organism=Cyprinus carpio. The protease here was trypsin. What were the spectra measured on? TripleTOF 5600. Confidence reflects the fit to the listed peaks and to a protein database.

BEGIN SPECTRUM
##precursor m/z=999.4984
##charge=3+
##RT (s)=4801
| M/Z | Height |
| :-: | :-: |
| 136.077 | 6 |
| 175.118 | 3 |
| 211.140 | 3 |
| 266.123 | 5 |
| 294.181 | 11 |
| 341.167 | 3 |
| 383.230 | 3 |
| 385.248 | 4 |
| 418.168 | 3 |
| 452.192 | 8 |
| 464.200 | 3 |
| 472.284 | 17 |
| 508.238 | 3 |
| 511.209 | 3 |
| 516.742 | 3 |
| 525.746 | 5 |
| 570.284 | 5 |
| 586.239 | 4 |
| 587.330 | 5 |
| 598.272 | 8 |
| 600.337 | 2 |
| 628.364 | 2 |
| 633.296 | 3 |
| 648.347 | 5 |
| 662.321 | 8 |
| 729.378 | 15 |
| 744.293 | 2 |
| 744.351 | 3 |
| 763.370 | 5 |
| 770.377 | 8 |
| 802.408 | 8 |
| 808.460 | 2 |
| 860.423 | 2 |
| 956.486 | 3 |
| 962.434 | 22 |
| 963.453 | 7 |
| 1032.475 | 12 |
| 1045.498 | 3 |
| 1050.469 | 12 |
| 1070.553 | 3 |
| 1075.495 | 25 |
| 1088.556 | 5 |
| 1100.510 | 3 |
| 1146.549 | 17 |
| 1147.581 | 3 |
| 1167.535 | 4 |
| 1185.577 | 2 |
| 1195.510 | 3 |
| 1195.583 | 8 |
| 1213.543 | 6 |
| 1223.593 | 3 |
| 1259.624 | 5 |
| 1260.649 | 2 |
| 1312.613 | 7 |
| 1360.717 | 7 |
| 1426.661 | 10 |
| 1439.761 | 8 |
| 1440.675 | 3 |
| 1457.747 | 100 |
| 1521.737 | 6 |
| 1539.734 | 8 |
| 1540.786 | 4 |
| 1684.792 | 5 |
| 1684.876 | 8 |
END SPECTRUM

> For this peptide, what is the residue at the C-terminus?
Arginine, symbol R.

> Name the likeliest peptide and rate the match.
ADHQPLTEASYVNIPTIALC[Carbamidomethyl]NTDSPLR - probable, 85%; else ADHQPLTEASYVNLPTIALC[Carbamidomethyl]NTDSPLR - unlikely, 15%
The I/L forms fit the peaks equally well.

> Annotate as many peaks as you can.
y13 at 1457.747, y8 at 962.434, y4 at 472.284, y10 at 1146.549, y13^2+ at 729.378, b10-H2O at 1032.475, b10 at 1050.469, b13 at 1426.661, b14 at 1539.734, b4 at 452.192, b14^2+ at 770.377, y7 at 802.408, y15 at 1684.876, b11-H2O^2+ at 598.272, b6 at 662.321, b12 at 1312.613, b9 at 963.453, Y immonium at 136.077, b11 at 1213.543, b14-H2O at 1521.737, b5-H2O^2+ at 266.123, b10^2+ at 525.746, b7 at 763.370, y11 at 1259.624, y5-NH3 at 570.284, y3 at 385.248, b10-H2O^2+ at 516.742, y1 at 175.118, PTIA internal at 383.230, b16-H2O^2+ at 860.423